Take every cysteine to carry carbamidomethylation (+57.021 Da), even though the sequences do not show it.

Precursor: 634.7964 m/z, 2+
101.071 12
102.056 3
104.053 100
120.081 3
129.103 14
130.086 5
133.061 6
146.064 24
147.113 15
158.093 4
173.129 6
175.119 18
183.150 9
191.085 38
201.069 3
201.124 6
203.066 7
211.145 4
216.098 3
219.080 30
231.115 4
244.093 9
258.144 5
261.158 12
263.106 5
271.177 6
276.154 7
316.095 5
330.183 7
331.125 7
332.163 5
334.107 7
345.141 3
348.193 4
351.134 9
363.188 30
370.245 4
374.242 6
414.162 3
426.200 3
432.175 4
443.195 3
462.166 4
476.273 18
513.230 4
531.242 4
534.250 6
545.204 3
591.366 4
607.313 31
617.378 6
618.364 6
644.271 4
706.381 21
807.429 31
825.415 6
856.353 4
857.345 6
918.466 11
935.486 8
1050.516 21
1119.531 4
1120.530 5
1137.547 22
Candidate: MSDQTVMLSEK [0.99]
Mods: none; Formula: C51H89N13O20S2; Theoretical neutral mass: 1267.5788 Da; Precursor mass error: -0.5 ppm; Matched intensity: 75%; Bond coverage: 10 of 10; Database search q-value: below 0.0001; Protein match: Aminotransferase (Pden_3984, A1B956)
Identified fragments: 101.071: Imm-Q | 102.056: Imm-E | 104.053: Imm-M | 129.103: y1-H2O+ | 130.086: y1-NH3+ | 147.113: y1+ | 173.129: TV-CO internal | 191.085: a2+ | 201.069: b2-H2O+ | 201.124: TV internal | 203.066: SD internal | 216.098: DQ-CO internal | 219.080: b2+ | 231.115: VM internal | 244.093: DQ internal | 258.144: y2-H2O+ | 276.154: y2+ | 316.095: b3-H2O+ | 331.125: SDQ internal | 332.163: TVM internal | 334.107: b3+ | 345.141: DQT internal | 363.188: y3+ | 432.175: SDQT internal | 462.166: b4+ | 476.273: y4+ | 545.204: b5-H2O+ | 607.313: y5+ | 644.271: b6-H2O+ | 706.381: y6+ | 807.429: y7+ | 918.466: y8-NH3+ | 935.486: y8+ | 1050.516: y9+ | 1119.531: y10-H2O+ | 1120.530: y10-NH3+ | 1137.547: y10+

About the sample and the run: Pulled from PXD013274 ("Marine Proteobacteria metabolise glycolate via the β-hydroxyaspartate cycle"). Organism: Paracoccus denitrificans PD1222. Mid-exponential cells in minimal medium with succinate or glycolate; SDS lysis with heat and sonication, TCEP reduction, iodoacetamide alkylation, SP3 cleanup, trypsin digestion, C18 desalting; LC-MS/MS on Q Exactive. Conditions of this sample: strain: PD1222; material: cells; time: mid-exponential phase; extract: SDS lysate, tryptic peptides (SP3). Digest: trypsin. Measured on Q Exactive.